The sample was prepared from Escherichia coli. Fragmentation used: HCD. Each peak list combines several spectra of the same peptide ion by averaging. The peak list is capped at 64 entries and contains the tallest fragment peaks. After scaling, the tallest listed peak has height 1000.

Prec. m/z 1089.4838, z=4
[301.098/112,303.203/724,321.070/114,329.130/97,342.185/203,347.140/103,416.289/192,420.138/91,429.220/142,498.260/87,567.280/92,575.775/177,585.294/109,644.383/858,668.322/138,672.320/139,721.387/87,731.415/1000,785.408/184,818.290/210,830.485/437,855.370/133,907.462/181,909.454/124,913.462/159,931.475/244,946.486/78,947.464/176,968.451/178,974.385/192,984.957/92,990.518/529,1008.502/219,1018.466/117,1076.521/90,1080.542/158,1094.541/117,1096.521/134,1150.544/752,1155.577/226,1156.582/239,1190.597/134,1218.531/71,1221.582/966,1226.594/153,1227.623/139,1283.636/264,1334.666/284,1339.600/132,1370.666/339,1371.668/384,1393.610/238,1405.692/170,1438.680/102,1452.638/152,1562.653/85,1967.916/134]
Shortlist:
* VSIDTSSLQYEN[Deamidated]DDLMRPDFNN[Deamidated]DDYAIAC[Carbamidomethyl]C[Carbamidomethyl]VSPMIVGK 30%
* VSIDTSSLQYEN[Deamidated]DDLMRPDFN[Deamidated]NDDYAIAC[Carbamidomethyl]C[Carbamidomethyl]VSPMIVGK 30%
* VSIDTSSLQYENDDLMRPDFN[Deamidated]N[Deamidated]DDYAIAC[Carbamidomethyl]C[Carbamidomethyl]VSPMIVGK 30%
These differ only in where the modification sits.
Protein's organism: Escherichia coli
Peak annotations (top candidate):
ion	m/z
y3	303.203
internal-C[Carbamidomethyl]C[Carbamidomethyl]	321.070
internal-C[Carbamidomethyl]VS-H2O	329.130
internal-PMI	342.185
internal-C[Carbamidomethyl]VS	347.140
y4	416.289
internal-C[Carbamidomethyl]C[Carbamidomethyl]V	420.138
internal-SPMI	429.220
b5-H2O	498.260
y10++	575.775
b6-H2O	585.294
y6	644.383
b7-H2O	672.320
y7	731.415
b8-H2O	785.408
y8	830.485
b9-H2O	913.462
b9	931.475
b17++	984.957
y9	990.518
b10-H2O	1076.521
b10	1094.541
y10	1150.544
y11	1221.582
y12	1334.666
y13	1405.692